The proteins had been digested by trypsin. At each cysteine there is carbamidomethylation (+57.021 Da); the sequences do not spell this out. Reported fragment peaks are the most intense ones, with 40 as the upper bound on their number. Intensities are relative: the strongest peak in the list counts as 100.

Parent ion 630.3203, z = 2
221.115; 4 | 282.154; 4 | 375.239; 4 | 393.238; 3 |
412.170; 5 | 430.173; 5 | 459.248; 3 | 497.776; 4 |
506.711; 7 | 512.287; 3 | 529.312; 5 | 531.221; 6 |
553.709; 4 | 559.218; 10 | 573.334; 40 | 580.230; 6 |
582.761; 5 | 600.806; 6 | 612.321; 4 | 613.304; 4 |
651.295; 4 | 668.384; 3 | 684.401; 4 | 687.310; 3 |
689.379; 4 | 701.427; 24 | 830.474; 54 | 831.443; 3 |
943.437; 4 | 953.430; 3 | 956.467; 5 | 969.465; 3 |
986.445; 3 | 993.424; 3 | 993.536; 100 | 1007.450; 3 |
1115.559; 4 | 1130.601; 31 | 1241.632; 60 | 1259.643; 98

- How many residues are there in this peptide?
  The peptide has 10 residues.

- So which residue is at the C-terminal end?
  Arginine, R.

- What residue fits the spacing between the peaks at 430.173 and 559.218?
  Gap: 129.045 | Match: glutamate (E) | Residue mass: 129.043

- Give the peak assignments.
  m/z 375.239: y3
m/z 573.334: y5
m/z 701.427: y6
m/z 830.474: y7
m/z 993.536: y8
m/z 1130.601: y9
m/z 430.173: b3
m/z 559.218: b4
m/z 687.310: b5
m/z 986.445: b8
m/z 459.248: y4-NH3
m/z 684.401: y6-NH3
m/z 531.221: a4
m/z 1259.643: precursor

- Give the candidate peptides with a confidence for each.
  EHYEKPTTVR 99%

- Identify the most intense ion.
  The m/z 993.536 peak is y8, meaning the last 8 residues (YEKPTTVR), charge 1+.

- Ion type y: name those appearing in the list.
  y3, y5, y6, y7, y8 and y9.

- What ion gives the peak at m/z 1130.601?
  Identity of m/z 1130.601: y9 - the last 9 residues (HYEKPTTVR), charge 1+.

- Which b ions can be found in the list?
  b3, b4, b5 and b8.